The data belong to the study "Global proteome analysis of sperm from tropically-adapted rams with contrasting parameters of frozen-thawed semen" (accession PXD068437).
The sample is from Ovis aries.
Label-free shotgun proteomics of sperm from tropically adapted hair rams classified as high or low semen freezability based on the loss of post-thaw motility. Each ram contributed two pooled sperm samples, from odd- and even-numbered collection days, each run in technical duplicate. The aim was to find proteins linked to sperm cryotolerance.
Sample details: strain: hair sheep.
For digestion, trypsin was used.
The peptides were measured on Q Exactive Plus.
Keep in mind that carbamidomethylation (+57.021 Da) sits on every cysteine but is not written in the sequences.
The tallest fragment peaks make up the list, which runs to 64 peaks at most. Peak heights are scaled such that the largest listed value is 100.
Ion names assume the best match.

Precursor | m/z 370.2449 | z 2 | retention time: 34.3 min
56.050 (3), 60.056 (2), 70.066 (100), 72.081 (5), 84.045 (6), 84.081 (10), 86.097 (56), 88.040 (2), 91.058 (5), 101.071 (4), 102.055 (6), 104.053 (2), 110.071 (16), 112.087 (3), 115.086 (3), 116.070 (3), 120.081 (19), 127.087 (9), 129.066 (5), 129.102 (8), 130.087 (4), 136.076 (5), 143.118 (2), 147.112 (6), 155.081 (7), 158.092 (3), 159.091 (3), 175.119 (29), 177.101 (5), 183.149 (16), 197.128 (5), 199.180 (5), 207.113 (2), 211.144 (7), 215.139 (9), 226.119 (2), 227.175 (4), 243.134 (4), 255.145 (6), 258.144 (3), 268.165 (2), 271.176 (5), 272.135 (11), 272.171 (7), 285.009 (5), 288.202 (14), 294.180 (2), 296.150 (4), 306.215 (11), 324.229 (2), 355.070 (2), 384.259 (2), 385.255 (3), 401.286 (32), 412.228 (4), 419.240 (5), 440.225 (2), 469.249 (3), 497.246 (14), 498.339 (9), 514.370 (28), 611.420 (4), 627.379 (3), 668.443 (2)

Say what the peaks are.
175.119 y1 +R
288.202 y2 +L
401.286 y3 +L
514.370 y4 +L
611.420 y5 +P
306.215 y5^2+
668.443 y6 +G
129.066 b2 +AG
226.119 b3 +P
158.092 y1-17
271.176 y2-17
384.259 y3-17
101.071 a2
127.087 int. GP-28
155.081 int. GP
183.149 int. PL-28
199.180 int. LL-28
211.144 int. PL
227.175 int. LL
268.165 int. GPL
324.229 int. PLL
70.066 imm(P)
86.097 imm(L/I)
112.087 imm(R-17)

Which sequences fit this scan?
1) AGPLLLR | very strong, 99%

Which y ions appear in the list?
y1, y2, y3, y4, y5 and y6.

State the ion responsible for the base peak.
The ion observed at m/z 70.066 is imm(P). It represents the immonium ion of proline.